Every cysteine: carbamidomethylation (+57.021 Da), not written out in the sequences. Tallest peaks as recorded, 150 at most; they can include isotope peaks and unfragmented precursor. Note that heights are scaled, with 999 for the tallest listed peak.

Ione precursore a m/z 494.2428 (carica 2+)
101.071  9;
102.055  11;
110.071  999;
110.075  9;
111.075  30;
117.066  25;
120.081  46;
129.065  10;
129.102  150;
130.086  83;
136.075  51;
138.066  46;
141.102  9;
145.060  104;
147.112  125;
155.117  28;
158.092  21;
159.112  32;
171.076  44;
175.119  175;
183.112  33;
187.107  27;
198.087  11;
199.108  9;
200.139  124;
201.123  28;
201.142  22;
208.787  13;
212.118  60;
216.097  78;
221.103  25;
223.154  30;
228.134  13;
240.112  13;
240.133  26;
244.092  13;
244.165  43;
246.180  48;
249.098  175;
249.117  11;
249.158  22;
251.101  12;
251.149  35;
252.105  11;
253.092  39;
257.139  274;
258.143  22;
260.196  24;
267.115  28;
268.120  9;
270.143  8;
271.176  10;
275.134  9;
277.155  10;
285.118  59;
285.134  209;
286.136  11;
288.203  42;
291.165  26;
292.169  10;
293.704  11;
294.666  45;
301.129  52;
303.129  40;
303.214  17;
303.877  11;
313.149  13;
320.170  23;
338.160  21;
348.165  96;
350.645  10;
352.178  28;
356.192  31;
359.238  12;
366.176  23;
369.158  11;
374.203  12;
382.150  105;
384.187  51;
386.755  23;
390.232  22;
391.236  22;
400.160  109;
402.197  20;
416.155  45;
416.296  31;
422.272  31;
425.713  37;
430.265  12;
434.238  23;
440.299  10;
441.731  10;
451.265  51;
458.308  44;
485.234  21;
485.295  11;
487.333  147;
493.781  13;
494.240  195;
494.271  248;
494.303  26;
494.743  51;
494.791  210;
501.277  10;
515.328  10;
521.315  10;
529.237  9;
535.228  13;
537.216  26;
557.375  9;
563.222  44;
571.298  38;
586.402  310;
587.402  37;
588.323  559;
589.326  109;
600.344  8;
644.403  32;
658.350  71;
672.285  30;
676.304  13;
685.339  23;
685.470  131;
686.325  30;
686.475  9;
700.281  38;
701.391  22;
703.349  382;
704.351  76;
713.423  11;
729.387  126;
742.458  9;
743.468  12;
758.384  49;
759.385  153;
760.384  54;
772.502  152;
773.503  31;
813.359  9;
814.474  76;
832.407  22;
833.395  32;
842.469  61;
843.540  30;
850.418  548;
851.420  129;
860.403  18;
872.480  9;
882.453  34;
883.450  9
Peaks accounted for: y(1) +R = 175.119, y(2) +I = 288.203, y(3) +Y = 451.265, y(4) +H = 588.323, y(4)(2+) = 294.666, y(5) +D = 703.349, y(5)(2+) = 352.178, y(6) +F = 850.418, y(6)(2+) = 425.713, b(2) +HF = 285.134, b(3) +D = 400.160, b(4) +H = 537.216, b(5) +Y = 700.281, b(5)(2+) = 350.645, b(6) +I = 813.359, y(1)-17 = 158.092, y(2)-17 = 271.176, y(3)-17 = 434.238, y(4)-17 = 571.298, y(5)-18 = 685.339, y(5)-17 = 686.325, y(6)-18 = 832.407, y(6)-17 = 833.395, b(3)-18 = 382.150, a(2) = 257.139, a(5) = 672.285, precursor-18(2+) = 485.234, precursor(2+) = 494.240, internal-YI-28 = 249.158, internal-DH = 253.092, internal-YI = 277.155, internal-HY = 301.129, internal-DHY = 416.155, internal-DHYI = 529.237, internal-FDHY = 563.222, imm. H = 110.071, imm. F = 120.081, imm. Y = 136.075, imm. H 13C = 111.075, a(2) 13C = 258.143, b(2) 13C = 286.136, precursor(2+) 13C = 494.743, y(4) 13C = 589.326, y(5) 13C = 704.351, y(6) 13C = 851.420
Putative IDs:
#1 HFDHYIR (99%)
Modifications: none
Calculated mass: 986.4722 Da
Mass error: -1.2 ppm
Matched intensity: 52%
Backbone bonds with an ion: 6 of 6
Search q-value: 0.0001
Precursor neutral mass: 986.471 Da
Stretches of unproven order: none

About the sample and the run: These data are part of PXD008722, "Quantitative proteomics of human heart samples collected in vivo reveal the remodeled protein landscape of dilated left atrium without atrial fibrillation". Taxonomy: Homo sapiens. The sample: material: right atrium biopsy; clinical group: mitral valve regurgitation; fraction: 12. Proteolytic enzyme: trypsin. Acquisition details: instrument Q Exactive, fragmentation HCD.